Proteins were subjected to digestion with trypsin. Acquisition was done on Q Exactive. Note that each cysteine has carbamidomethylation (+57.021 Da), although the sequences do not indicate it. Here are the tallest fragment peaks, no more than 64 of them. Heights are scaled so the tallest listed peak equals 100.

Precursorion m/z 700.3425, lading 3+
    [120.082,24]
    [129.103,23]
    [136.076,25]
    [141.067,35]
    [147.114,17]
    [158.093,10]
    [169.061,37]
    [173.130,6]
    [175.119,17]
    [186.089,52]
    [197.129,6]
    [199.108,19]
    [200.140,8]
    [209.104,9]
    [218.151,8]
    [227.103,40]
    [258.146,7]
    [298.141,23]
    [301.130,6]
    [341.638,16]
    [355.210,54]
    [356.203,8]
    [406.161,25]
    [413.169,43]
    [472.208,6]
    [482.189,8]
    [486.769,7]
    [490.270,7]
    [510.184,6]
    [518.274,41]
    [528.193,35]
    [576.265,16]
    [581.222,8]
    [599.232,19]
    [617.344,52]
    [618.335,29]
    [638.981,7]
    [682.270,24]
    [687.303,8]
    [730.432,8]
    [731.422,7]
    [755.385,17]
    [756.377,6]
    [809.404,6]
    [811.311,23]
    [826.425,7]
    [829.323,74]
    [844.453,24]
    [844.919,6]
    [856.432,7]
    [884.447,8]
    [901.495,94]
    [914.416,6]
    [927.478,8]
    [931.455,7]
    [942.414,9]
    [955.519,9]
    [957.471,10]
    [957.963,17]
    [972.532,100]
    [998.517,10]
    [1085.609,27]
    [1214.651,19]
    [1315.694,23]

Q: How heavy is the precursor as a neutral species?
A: The expression (m/z − 1.00728) × 3 evaluates to 2098.006 Da.

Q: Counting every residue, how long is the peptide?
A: It has 20 residues.

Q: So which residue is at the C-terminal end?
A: Lysine, K.

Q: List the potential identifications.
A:
1) ANPEADDATEIAGNIVYHAK (0.99)

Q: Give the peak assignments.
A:
mz,ion
972.532,y9
901.495,y8
355.210,y3
186.089,b2
617.344,y5
413.169,internal PEAD
518.274,y4
227.103,internal PE
169.061,b2-NH3
528.193,internal PEADD
1085.609,y10
136.076,imm(Y)
298.141,internal PEA
129.103,y1-H2O
1315.694,y12
1214.651,y11
599.232,internal PEADDA
199.108,internal PE-CO
147.114,y1
957.471,y18++
158.093,a2
209.104,internal HA
730.432,y6
581.222,b6-NH3
200.140,y2-H2O
218.151,y2
490.270,internal NIVY
486.769,y9++
301.130,internal YH

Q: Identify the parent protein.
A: Alpha-glucan phosphorylase 2, cytosolic (PHS2, Q9SD76), residues 20 to 39 (shared; other genes: 2).

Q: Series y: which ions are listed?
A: y1, y2, y3, y4, y5, y6, y8, y9, y10, y11, y12 and y18.

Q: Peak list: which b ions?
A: b2.